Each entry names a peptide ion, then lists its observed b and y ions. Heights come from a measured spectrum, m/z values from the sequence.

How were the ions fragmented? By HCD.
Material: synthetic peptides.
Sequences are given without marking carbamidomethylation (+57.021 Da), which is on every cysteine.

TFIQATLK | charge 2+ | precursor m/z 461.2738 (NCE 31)
147.113 : 21 = y1; 249.123 : 43 = b2; 260.197 : 5 = y2; 337.216 : 5 = y6^2+; 361.245 : 9 = y3
410.750 : 4 = y7^2+; 432.282 : 14 = y4; 490.266 : 3 = b4; 560.340 : 32 = y5; 673.424 : 100 = y6
820.493 : 9 = y7

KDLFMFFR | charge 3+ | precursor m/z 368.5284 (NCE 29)
175.119 : 41 = y1; 244.129 : 33 = b2; 322.187 : 56 = y2; 357.213 : 23 = b3; 469.256 : 100 = y3
504.282 : 26 = b4; 600.296 : 19 = y4

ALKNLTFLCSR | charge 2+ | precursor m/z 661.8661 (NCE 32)
175.119 : 6 = y1; 185.128 : 4 = b2; 262.151 : 4 = y2; 313.223 : 4 = b3; 422.182 : 11 = y3
427.266 : 16 = b4; 535.266 : 14 = y4; 540.350 : 9 = b5; 569.805 : 40 = y9^2+; 626.348 : 5 = y10^2+
641.398 : 2 = b6; 682.334 : 30 = y5; 783.382 : 66 = y6; 788.466 : 1 = b7; 896.466 : 50 = y7
1010.509 : 100 = y8; 1138.604 : 16 = y9

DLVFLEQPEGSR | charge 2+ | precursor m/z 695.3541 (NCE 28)
175.119 : 16 = y1; 229.118 : 100 = b2; 328.187 : 66 = b3; 458.230 : 11 = y8^2+; 475.255 : 33 = b4
531.764 : 14 = y9^2+; 545.268 : 71 = y5; 588.339 : 11 = b5; 673.326 : 41 = y6; 717.382 : 9 = b6
802.369 : 78 = y7; 915.453 : 63 = y8; 1062.521 : 74 = y9; 1161.590 : 15 = y10

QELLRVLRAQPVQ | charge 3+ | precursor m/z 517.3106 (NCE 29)
147.076 : 100 = y1; 246.145 : 2 = y2; 258.108 : 4 = b2; 320.692 : 1 = b5^2+; 343.198 : 8 = y3
371.193 : 1 = b3; 471.256 : 1 = y4; 504.819 : 1 = b8^2+; 533.828 : 1 = y9^2+; 540.338 : 4 = b9^2+
590.370 : 8 = y10^2+; 604.367 : 65 = b10^2+; 646.912 : 19 = y11^2+; 652.893 : 5 = b11^2+; 698.394 : 1 = y6
702.428 : 63 = b12^2+; 711.433 : 10 = y12^2+; 811.478 : 1 = y7; 910.547 : 1 = y8

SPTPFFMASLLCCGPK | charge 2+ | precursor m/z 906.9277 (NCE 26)
185.092 : 18 = b2; 244.166 : 3 = y2; 286.140 : 18 = b3; 301.187 : 8 = y3; 461.218 : 7 = y4
530.261 : 8 = b5; 621.248 : 21 = y5; 642.301 : 4 = y11^2+; 677.329 : 13 = b6; 734.332 : 26 = y6
764.361 : 100 = y13^2+; 808.370 : 10 = b7; 814.885 : 41 = y14^2+; 847.416 : 19 = y7; 863.412 : 7 = y15^2+
879.407 : 5 = b8; 934.448 : 49 = y8; 966.439 : 5 = b9; 1005.486 : 51 = y9; 1079.523 : 4 = b10
1136.526 : 53 = y10; 1283.594 : 53 = y11; 1430.663 : 16 = y12; 1527.716 : 76 = y13; 1628.763 : 16 = y14

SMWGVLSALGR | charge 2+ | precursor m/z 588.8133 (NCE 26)
175.119 : 3 = y1; 219.080 : 21 = b2; 232.140 : 15 = y2; 345.224 : 12 = y3; 358.227 : 1 = y7^2+
405.159 : 12 = b3; 416.262 : 18 = y4; 462.181 : 26 = b4; 479.777 : 78 = y9^2+; 503.294 : 55 = y5
545.297 : 3 = y10^2+; 561.249 : 15 = b5; 616.378 : 100 = y6; 674.333 : 5 = b6; 715.446 : 24 = y7
761.365 : 2 = b7; 772.468 : 97 = y8; 832.402 : 1 = b8; 945.486 : 1 = b9; 958.547 : 59 = y9

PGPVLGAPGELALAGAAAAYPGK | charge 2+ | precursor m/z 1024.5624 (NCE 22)
147.113 : 3 = y1; 301.187 : 67 = y3; 351.203 : 17 = b4; 464.287 : 33 = b5; 521.308 : 11 = b6
535.287 : 5 = y5; 592.345 : 95 = b7; 689.398 : 4 = b8; 792.923 : 19 = y18^2+; 805.420 : 6 = y9
875.462 : 3 = b10; 876.457 : 6 = y10; 947.525 : 18 = y21^2+; 976.036 : 5 = y22^2+; 1060.579 : 5 = y12
1172.667 : 5 = b13; 1243.704 : 6 = b14; 1456.779 : 100 = y16; 1527.817 : 5 = y17; 1584.838 : 58 = y18
1584.874 : 58 = b19; 1697.922 : 10 = y19; 1747.938 : 38 = b20

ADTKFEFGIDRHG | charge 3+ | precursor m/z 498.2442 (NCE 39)
185.103 : 3 = y3^2+; 187.071 : 23 = b2; 213.098 : 44 = y2; 242.617 : 4 = y4^2+; 288.119 : 4 = b3
299.159 : 9 = y5^2+; 327.670 : 15 = y6^2+; 369.199 : 63 = y3; 401.204 : 13 = y7^2+; 465.725 : 4 = y8^2+
484.226 : 87 = y4; 539.259 : 8 = y9^2+; 563.282 : 12 = b5; 597.310 : 37 = y5; 603.307 : 10 = y10^2+
653.831 : 3 = y11^2+; 654.332 : 100 = y6; 692.325 : 15 = b6; 711.344 : 2 = y12^2+; 801.400 : 56 = y7
896.415 : 2 = b8; 930.443 : 30 = y8; 1077.511 : 35 = y9

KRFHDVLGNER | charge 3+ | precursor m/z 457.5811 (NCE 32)
175.119 : 29 = y1; 285.169 : 22 = b4^2+; 285.203 : 3 = b2; 294.659 : 2 = y5^2+; 304.162 : 4 = y2
342.682 : 65 = b5^2+; 392.217 : 40 = b6^2+; 418.204 : 6 = y3; 432.272 : 1 = b3; 448.759 : 7 = b7^2+
470.236 : 2 = y8^2+; 475.226 : 100 = y4; 534.291 : 3 = b9^2+; 569.331 : 9 = b4; 588.310 : 100 = y5
621.821 : 3 = y10^2+; 684.358 : 28 = b5; 687.378 : 26 = y6; 783.426 : 6 = b6; 802.405 : 15 = y7

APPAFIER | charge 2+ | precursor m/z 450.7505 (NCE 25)
169.097 : 29 = b2; 175.119 : 2 = y1; 266.150 : 2 = b3; 304.162 : 1 = y2; 337.187 : 1 = b4
366.706 : 16 = y6^2+; 415.232 : 55 = y7^2+; 417.246 : 2 = y3; 484.255 : 1 = b5; 564.314 : 5 = y4
597.340 : 1 = b6; 635.351 : 6 = y5; 726.382 : 1 = b7; 732.404 : 100 = y6; 829.457 : 1 = y7

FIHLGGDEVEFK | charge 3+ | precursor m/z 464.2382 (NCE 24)
147.113 : 35 = y1; 261.160 : 8 = b2; 261.650 : 20 = y4^2+; 294.181 : 84 = y2; 313.176 : 3 = b6^2+
326.171 : 4 = y5^2+; 370.690 : 54 = b7^2+; 383.685 : 4 = y6^2+; 398.219 : 36 = b3; 423.224 : 85 = y3
435.211 : 42 = b8^2+; 484.745 : 6 = b9^2+; 497.248 : 4 = y9^2+; 511.303 : 15 = b4; 522.292 : 100 = y4
565.777 : 39 = y10^2+; 568.324 : 12 = b5; 622.320 : 40 = y11^2+; 625.346 : 19 = b6; 651.335 : 35 = y5
740.373 : 61 = b7; 766.362 : 12 = y6; 823.383 : 12 = y7; 869.415 : 82 = b8; 880.405 : 19 = y8
968.484 : 11 = b9; 993.489 : 10 = y9; 1097.526 : 5 = b10